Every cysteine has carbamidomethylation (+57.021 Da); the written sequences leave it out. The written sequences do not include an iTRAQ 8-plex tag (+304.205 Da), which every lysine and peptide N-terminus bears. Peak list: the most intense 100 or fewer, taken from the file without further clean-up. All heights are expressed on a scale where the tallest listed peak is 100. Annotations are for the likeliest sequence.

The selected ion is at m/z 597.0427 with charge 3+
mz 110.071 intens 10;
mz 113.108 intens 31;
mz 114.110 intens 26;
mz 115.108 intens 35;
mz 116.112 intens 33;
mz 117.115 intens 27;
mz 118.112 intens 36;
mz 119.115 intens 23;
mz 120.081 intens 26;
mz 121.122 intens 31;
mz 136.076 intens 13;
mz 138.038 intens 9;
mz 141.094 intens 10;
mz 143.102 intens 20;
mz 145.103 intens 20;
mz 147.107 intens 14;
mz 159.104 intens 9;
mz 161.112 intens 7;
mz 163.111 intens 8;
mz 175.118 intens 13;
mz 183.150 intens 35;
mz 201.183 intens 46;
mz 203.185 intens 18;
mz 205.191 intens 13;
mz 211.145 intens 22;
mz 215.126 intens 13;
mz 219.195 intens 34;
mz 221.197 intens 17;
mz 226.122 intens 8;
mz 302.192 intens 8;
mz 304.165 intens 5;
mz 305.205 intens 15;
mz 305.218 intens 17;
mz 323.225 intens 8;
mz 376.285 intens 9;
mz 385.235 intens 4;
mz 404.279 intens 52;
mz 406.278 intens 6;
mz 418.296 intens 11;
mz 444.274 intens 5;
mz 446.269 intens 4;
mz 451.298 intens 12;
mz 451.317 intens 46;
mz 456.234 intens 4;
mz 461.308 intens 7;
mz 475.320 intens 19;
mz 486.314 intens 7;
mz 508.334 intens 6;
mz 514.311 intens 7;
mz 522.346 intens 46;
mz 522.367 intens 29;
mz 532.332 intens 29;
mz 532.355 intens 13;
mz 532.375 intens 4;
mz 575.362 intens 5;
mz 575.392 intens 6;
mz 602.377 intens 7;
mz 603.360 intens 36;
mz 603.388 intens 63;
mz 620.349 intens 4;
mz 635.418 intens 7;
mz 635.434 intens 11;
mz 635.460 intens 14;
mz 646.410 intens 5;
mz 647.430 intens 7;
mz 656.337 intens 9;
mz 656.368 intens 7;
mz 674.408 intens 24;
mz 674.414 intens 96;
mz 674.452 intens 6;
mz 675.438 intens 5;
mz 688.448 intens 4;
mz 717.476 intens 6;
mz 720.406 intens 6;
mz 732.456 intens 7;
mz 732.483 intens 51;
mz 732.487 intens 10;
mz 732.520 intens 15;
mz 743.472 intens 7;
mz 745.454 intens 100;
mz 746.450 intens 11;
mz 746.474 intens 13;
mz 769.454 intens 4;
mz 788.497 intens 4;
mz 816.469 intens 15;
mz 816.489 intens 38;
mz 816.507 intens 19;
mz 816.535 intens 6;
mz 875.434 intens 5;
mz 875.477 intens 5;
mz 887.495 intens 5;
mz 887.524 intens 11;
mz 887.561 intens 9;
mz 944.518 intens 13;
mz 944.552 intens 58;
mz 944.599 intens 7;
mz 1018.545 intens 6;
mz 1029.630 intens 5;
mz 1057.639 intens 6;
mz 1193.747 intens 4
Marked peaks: {"451.32": "y1 +K", "522.35": "y2 +A", "635.43": "y3 +L", "732.49": "y4 +P", "404.28": "b1 +V", "475.32": "b2 +A", "532.33": "b3 +G", "603.39": "b4 +A", "674.41": "b5 +A", "745.45": "b6 +A", "816.49": "b7 +A", "887.52": "b8 +A", "944.55": "b9 +G", "1057.64": "b10 +L", "376.29": "a1", "788.50": "a7", "1029.63": "a10", "113.11": "reporter", "114.11": "reporter", "115.11": "reporter", "116.11": "reporter", "117.12": "reporter", "118.11": "reporter", "119.12": "reporter", "121.12": "reporter"}
Top candidate: VAGAAAAAGLPLAK
Est. probability: 99%
Modifications: only the fixed ones | Molecular formula: C67[13C]14H141N21[15N]2O21 | Theoretical neutral mass: 1788.1083 Da | Matched intensity: 49% | Backbone bonds with an ion: 13 of 13 | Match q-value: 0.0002 | Neutral mass: 1788.106 Da | Residues whose order the peaks leave open: none

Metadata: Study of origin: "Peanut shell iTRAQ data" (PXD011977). The material is from Arachis hypogaea. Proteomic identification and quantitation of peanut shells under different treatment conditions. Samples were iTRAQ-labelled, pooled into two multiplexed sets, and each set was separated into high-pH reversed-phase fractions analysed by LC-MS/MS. Conditions of this sample: run type: fraction series; material: shell; extract: high-pH reversed-phase peptide fraction; itraq channels: mixed treatment conditions. Cleaved with trypsin. Measured on TripleTOF 5600.